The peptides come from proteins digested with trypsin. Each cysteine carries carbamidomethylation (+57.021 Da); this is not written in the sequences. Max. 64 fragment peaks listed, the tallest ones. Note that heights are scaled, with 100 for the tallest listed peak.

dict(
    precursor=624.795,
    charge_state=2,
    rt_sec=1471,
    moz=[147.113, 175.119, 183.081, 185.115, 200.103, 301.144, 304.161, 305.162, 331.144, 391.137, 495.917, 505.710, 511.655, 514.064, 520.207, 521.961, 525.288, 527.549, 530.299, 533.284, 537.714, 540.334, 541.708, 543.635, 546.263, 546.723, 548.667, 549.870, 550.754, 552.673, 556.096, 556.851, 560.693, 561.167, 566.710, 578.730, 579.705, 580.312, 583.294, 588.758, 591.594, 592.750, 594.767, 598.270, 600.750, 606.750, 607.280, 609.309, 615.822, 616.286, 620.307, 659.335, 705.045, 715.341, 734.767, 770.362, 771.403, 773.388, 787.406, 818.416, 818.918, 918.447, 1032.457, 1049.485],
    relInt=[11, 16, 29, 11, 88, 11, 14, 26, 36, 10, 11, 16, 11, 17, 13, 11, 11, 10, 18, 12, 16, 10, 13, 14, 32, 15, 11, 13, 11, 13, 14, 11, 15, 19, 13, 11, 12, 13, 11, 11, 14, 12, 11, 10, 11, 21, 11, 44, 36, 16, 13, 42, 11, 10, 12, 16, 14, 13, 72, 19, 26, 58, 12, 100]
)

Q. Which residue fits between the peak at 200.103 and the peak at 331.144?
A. gap=131.041; residue=methionine (M); residue mass=131.040

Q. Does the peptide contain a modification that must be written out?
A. No, nothing to report.

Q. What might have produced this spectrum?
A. AQMMQLNQER
Match probability: 99%

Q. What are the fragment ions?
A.
175.119  y1
304.161  y2
546.263  y4
787.406  y6
918.447  y7
1049.485  y8
200.103  b2
331.144  b3
1032.457  y8-NH3
616.286  p-NH3++

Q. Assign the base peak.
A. m/z 1049.485 is assigned as y8, that is, the last 8 residues (MMQLNQER), charge 1+.

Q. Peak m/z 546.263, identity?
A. m/z 546.263 represents y4, namely the last 4 residues (NQER), charge 1+.